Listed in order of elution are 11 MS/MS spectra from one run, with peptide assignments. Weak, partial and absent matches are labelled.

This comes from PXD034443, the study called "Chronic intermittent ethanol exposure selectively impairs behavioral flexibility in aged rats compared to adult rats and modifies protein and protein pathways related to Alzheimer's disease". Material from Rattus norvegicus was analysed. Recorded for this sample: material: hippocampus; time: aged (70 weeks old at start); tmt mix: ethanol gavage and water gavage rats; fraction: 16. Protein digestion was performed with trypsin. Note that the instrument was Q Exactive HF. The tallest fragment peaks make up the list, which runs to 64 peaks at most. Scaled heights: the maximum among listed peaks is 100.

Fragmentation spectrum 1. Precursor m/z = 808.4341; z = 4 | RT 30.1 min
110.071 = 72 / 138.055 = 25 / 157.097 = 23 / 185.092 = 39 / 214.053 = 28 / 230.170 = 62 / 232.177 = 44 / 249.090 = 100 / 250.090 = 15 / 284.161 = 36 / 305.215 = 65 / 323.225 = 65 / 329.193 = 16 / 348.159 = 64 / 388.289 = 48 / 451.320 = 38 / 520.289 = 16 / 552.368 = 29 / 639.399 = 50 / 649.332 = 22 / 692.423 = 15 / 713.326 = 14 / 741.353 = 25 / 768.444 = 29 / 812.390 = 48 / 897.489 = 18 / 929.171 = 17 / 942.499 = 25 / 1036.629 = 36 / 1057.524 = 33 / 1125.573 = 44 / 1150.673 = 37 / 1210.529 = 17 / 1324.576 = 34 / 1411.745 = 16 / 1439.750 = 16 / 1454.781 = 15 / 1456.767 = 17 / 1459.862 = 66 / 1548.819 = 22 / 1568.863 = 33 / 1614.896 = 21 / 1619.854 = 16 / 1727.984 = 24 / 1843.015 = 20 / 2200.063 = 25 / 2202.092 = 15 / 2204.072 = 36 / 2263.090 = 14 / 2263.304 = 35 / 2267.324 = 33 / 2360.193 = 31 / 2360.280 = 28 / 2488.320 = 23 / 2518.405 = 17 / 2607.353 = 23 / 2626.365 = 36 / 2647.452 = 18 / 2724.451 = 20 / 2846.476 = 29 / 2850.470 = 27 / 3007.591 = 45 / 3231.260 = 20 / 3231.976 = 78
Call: TM(ox)VVHEK(tmtpro)QDDLGK(tmtpro)GGNEESTK(tmtpro) (secure, 99%)
Annotation:
- y1, 451.320
- y2, 552.368
- y3, 639.399
- y4, 768.444
- y5, 897.489
- y8, 1125.573
- y10, 1614.896
- y11, 1727.984
- y12, 1843.015
- y15, 2518.405
- y16, 2647.452
- b2, 249.090
- b3, 348.159
- b6, 713.326
- b2-CH4SO, 185.092
- b3-CH4SO, 284.161
- b5-CH4SO, 520.289
- b6-CH4SO, 649.332
- b10-CH4SO, 1439.750
- imm H, 110.071
- whole tag, 305.215

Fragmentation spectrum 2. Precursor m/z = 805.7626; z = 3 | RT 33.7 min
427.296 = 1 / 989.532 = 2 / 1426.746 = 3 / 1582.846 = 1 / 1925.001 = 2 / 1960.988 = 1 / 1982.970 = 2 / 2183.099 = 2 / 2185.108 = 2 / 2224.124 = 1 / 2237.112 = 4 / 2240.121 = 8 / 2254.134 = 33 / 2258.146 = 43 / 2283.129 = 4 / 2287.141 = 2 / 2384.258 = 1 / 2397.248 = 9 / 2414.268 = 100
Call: (tmtpro)-GEAAAERPGEAAVASSPSK(tmtpro) with a sodium ion in place of a proton (+21.982 Da); the site is not settled (uncertain, 40%)
Annotation:
- y12, 1426.746
- y13, 1582.846
- y17, 1925.001
- b7, 989.532

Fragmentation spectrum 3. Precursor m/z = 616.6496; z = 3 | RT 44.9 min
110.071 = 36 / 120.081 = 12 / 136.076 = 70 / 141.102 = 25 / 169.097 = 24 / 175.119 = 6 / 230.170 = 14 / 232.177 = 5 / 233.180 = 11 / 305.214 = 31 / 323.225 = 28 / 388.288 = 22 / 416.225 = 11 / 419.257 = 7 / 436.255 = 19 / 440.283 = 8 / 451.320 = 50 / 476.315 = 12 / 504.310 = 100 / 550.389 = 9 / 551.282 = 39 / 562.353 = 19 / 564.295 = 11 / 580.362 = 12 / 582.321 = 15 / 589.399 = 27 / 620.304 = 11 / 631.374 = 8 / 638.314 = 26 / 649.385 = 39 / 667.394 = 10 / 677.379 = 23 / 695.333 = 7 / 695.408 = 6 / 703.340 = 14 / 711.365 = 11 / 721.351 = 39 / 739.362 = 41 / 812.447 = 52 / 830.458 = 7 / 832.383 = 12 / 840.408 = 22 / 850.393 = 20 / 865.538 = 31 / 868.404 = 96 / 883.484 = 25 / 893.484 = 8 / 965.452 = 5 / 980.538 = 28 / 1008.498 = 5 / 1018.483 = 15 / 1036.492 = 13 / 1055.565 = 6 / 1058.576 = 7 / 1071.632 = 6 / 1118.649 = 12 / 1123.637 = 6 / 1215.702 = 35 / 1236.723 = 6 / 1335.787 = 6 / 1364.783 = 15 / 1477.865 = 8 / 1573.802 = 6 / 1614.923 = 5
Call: not identified

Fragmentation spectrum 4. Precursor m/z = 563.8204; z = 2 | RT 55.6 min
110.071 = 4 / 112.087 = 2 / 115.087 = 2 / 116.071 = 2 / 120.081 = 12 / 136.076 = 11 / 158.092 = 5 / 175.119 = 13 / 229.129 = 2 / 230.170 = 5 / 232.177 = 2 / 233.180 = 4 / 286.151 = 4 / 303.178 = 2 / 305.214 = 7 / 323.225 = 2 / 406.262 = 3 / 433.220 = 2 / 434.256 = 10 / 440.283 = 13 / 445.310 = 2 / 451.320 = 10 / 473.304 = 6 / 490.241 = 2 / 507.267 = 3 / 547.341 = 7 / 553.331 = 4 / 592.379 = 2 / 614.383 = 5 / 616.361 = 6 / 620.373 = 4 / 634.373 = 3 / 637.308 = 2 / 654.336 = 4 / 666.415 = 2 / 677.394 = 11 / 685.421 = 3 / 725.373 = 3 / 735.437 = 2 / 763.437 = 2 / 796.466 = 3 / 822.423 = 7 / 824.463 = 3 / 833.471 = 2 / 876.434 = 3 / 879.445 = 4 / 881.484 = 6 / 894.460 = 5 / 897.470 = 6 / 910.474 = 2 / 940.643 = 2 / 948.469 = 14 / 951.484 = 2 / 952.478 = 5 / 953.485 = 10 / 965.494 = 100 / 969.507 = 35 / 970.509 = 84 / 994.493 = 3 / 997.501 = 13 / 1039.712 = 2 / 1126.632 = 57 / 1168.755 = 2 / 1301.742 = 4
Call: (tmtpro)-PAFGFGAR (secure, 99%)
Annotation:
- y1, 175.119
- y3, 303.178
- y5, 507.267
- y6, 654.336
- y7, 725.373
- b2, 473.304
- b3, 620.373
- b4, 677.394
- b5, 824.463
- b6, 881.484
- y1-NH3, 158.092
- y2-NH3, 229.129
- y3-NH3, 286.151
- y4-NH3, 433.220
- y5-NH3, 490.241
- y6-NH3, 637.308
- a2, 445.310
- a3, 592.379
- a5, 796.466
- p, 1126.632
- imm R-NH3, 112.087
- imm F, 120.081
- whole tag, 305.214

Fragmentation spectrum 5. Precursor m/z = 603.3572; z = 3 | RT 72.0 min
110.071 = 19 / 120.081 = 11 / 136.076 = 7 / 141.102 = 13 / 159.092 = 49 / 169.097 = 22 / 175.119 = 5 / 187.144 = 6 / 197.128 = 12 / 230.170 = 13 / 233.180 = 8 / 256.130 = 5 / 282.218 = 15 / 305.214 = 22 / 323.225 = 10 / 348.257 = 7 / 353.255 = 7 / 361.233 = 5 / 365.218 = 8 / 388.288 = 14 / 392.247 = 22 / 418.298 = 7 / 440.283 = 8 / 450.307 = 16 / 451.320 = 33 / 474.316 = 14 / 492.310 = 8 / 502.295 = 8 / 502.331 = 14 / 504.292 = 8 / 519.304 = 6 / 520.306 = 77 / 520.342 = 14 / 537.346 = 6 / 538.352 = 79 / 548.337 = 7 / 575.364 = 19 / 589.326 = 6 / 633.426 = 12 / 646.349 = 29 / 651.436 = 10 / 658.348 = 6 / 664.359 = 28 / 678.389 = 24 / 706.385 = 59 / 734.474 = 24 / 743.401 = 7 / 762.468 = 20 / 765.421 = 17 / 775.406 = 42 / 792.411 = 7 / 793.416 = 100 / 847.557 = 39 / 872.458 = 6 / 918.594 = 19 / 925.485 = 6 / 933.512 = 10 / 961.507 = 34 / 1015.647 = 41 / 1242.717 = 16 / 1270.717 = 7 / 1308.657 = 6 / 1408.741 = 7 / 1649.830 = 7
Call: (tmtpro)-SQWSPALT(-h2o)ISK(tmtpro) (probable, 85%)
Annotation:
- y1, 451.320
- y2, 538.352
- y3, 651.436
- y4, 734.474
- y5, 847.557
- y6, 918.594
- y7, 1015.647
- b1, 392.247
- b2, 520.306
- b3, 706.385
- b4, 793.416
- b6, 961.507
- b9, 1270.717
- y2-H2O, 520.342
- y3-H2O, 633.426
- b2-H2O, 502.295
- b4-H2O, 775.406
- b5-H2O, 872.458
- a2, 492.310
- a3, 678.389
- a4, 765.421
- a6, 933.512
- a9, 1242.717
- int. PA-CO, 141.102
- int. PA, 169.097
- int. LT(-h2o), 197.128
- int. SPA, 256.130
- int. PALT(-h2o), 365.218
- imm W, 159.092
- whole tag, 305.214

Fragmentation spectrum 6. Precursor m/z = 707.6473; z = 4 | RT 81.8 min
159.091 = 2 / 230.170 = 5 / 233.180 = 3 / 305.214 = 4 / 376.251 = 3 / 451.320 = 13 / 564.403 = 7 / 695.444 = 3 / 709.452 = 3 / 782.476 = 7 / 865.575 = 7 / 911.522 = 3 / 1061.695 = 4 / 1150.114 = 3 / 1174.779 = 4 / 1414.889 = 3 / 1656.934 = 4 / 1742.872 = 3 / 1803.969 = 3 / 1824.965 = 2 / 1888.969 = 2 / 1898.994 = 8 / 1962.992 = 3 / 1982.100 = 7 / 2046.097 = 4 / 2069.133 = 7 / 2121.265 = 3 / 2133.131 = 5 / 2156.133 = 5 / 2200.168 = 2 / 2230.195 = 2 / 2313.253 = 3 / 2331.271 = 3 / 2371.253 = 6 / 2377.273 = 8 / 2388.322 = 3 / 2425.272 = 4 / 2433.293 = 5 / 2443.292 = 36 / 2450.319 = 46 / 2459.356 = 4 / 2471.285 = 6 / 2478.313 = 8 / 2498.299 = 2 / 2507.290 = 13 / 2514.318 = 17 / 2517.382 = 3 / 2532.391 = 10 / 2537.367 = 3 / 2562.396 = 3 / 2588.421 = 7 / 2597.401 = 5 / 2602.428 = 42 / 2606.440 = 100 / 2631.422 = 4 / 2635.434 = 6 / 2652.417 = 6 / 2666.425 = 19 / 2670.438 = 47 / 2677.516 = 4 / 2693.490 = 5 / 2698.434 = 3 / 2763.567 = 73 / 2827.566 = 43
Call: unassigned

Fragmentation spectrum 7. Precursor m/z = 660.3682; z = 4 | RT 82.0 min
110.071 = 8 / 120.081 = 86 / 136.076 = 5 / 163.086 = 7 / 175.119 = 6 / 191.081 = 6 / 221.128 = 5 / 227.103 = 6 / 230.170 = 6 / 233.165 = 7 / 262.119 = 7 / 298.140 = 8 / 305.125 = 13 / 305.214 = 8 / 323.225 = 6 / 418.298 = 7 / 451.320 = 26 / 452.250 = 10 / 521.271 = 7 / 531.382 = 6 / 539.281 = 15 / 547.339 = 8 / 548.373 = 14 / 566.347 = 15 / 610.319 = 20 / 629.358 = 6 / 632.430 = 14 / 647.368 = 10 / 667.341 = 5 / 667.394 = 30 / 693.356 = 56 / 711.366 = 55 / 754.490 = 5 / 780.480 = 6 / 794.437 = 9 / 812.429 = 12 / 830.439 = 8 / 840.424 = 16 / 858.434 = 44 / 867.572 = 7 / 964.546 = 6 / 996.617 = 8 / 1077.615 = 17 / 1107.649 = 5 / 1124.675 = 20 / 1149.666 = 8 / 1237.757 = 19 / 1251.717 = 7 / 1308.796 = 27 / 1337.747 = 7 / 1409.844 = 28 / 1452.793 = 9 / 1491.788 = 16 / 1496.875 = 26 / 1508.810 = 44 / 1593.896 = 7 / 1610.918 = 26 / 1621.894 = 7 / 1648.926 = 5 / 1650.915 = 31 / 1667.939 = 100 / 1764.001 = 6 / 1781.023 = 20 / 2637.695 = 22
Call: (tmtpro)-M(ox)SATFIGNSTAIQELFK(tmtpro)R (probable, 90%)
Annotation:
- y1, 175.119
- y3, 754.490
- y4, 867.572
- y5, 996.617
- y6, 1124.675
- y7, 1237.757
- y8, 1308.796
- y9, 1409.844
- y10, 1496.875
- y11, 1610.918
- y12, 1667.939
- y13, 1781.023
- y14^2+, 964.546
- b1, 452.250
- b2, 539.281
- b3, 610.319
- b4, 711.366
- b5, 858.434
- y6-NH3, 1107.649
- y11-NH3, 1593.896
- y12-NH3, 1650.915
- y13-NH3, 1764.001
- b2-H2O, 521.271
- b4-CH4SO, 647.368
- b4-H2O, 693.356
- b5-CH4SO, 794.437
- b5-H2O, 840.424
- a5, 830.439
- imm F, 120.081
- whole tag, 305.214

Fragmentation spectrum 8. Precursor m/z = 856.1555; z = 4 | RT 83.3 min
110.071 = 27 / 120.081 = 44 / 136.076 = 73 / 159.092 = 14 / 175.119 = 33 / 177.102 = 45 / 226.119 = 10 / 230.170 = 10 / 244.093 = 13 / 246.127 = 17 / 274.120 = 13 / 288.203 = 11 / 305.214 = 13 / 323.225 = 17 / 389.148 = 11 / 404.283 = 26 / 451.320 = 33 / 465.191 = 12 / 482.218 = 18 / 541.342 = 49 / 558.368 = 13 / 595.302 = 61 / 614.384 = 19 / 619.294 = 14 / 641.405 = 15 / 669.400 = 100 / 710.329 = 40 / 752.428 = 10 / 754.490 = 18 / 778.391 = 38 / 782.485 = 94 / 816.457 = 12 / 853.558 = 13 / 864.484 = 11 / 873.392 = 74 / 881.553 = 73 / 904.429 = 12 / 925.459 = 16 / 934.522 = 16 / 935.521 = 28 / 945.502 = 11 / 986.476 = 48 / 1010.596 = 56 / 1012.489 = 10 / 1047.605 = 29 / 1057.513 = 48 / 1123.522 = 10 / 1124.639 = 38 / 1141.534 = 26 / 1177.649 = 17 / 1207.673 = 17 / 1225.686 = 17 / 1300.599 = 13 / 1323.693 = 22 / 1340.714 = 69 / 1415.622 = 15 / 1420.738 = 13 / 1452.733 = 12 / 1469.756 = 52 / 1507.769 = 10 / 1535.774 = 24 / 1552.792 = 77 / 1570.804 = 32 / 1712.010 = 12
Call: (tmtpro)-VHQLVENTDETYC(cam)IDNEALYDIC(cam)FR (secure, 99%)
Annotation:
- y1, 175.119
- y3, 482.218
- y4, 595.302
- y5, 710.329
- y6, 873.392
- y7, 986.476
- y8, 1057.513
- y10, 1300.599
- y11, 1415.622
- b1, 404.283
- b2, 541.342
- b3, 669.400
- b4, 782.485
- b5, 881.553
- b6, 1010.596
- b7, 1124.639
- b8, 1225.686
- b9, 1340.714
- b10, 1469.756
- b11, 1570.804
- y3-NH3, 465.191
- b8-H2O, 1207.673
- b9-NH3, 1323.693
- b10-NH3, 1452.733
- b11-H2O, 1552.792
- a3, 641.405
- a4, 754.490
- a5, 853.558
- int. EN, 244.093
- int. C(cam)I-CO, 246.127
- int. C(cam)I, 274.120
- int. C(cam)ID, 389.148
- imm H, 110.071
- imm F, 120.081
- imm Y, 136.076
- whole tag, 305.214

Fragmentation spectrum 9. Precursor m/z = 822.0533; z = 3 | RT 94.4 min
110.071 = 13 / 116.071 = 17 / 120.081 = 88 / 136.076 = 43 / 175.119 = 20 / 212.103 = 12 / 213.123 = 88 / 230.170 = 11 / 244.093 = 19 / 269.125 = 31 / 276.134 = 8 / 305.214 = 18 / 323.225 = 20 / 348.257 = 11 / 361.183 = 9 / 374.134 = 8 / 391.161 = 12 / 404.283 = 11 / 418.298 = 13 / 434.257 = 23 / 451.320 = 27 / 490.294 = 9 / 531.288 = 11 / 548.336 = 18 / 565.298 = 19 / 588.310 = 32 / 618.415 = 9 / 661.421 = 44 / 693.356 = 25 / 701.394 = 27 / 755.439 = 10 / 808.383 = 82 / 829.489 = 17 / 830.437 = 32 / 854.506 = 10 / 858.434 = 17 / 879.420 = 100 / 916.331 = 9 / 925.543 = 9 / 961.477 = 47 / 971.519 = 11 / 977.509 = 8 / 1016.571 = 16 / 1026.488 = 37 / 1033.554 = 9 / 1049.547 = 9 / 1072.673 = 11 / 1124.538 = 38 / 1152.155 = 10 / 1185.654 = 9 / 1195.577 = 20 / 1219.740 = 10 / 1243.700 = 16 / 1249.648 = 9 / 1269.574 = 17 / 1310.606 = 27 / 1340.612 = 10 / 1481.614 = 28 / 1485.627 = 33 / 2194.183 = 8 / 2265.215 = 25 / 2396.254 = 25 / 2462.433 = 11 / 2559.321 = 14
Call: (tmtpro)-EMQDAFQN(deam)AYMELGGLGER (secure, 99%)
Annotation:
- y1, 175.119
- y3, 361.183
- y5, 531.288
- y6, 588.310
- y7, 701.394
- y8, 830.437
- y9, 961.477
- y10, 1124.538
- y11, 1195.577
- y12, 1310.606
- b1, 434.257
- b2, 565.298
- b3, 693.356
- b4, 808.383
- b5, 879.420
- b6, 1026.488
- b8, 1269.574
- b9, 1340.612
- int. QD, 244.093
- int. FQ, 276.134
- int. FQN(deam), 391.161
- imm F, 120.081
- imm Y, 136.076
- whole tag, 305.214

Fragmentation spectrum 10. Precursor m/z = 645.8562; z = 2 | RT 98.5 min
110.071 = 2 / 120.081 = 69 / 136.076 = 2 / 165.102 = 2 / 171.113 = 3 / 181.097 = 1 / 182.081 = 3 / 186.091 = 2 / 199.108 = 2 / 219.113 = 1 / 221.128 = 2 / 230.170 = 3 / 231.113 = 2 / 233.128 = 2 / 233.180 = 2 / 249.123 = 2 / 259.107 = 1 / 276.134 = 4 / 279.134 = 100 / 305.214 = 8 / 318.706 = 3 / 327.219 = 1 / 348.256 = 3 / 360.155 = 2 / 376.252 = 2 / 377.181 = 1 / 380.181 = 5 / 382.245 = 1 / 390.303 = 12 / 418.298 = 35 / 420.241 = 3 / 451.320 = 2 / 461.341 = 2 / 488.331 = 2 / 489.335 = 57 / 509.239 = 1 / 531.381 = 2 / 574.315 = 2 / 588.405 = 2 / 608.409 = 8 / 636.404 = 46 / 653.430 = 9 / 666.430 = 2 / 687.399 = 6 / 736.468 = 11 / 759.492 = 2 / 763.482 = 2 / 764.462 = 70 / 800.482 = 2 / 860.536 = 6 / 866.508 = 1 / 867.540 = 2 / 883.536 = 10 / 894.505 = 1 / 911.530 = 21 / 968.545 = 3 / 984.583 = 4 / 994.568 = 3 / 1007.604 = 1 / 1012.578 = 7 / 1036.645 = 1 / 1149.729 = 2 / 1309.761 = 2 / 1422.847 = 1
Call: (tmtpro)-IAFQFTPY (secure, 99%)
Annotation:
- y1, 182.081
- y2, 279.134
- y3, 380.181
- b1, 418.298
- b2, 489.335
- b3, 636.404
- b4, 764.462
- b5, 911.530
- b6, 1012.578
- y4-H2O, 509.239
- b5-NH3, 894.505
- b6-H2O, 994.568
- a1, 390.303
- a2, 461.341
- a3, 608.409
- a4, 736.468
- a5, 883.536
- a6, 984.583
- int. TP-CO, 171.113
- int. TP-H2O, 181.097
- int. TP, 199.108
- int. AF, 219.113
- int. FT-CO, 221.128
- int. FT-H2O, 231.113
- int. FT, 249.123
- int. FQ, 276.134
- int. QFT, 377.181
- imm F, 120.081
- imm Y, 136.076
- whole tag, 305.214

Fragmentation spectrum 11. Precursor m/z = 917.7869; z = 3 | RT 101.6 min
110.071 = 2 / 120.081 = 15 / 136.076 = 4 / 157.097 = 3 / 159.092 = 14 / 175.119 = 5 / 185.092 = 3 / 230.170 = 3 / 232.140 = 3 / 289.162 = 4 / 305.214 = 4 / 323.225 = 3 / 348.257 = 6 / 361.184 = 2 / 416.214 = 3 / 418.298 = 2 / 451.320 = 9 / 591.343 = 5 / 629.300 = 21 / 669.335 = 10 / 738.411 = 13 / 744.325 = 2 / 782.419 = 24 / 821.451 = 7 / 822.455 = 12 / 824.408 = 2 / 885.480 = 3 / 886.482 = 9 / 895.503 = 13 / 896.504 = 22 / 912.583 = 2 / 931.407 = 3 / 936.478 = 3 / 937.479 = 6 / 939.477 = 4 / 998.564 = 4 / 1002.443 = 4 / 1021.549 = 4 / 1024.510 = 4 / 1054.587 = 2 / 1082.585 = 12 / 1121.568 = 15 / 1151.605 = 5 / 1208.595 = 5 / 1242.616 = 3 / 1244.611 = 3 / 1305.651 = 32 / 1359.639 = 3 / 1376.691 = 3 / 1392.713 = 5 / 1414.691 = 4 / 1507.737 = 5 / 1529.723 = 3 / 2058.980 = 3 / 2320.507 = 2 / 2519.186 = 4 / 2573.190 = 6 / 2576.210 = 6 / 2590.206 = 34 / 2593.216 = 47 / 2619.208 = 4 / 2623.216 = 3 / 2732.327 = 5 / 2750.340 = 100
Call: (tmtpro)-TASEMVLADDNFSTIVAAVEEGR, carrying a sodium ion in place of a proton (+21.982 Da) at an undetermined site (uncertain, 40%)
Annotation:
- y1, 175.119
- y2, 232.140
- y3, 361.184
- y13, 1392.713
- y14, 1507.737
- y19, 2058.980
- b5, 824.408
- b9, 1244.611
- b10, 1359.639
- imm F, 120.081
- whole tag, 305.214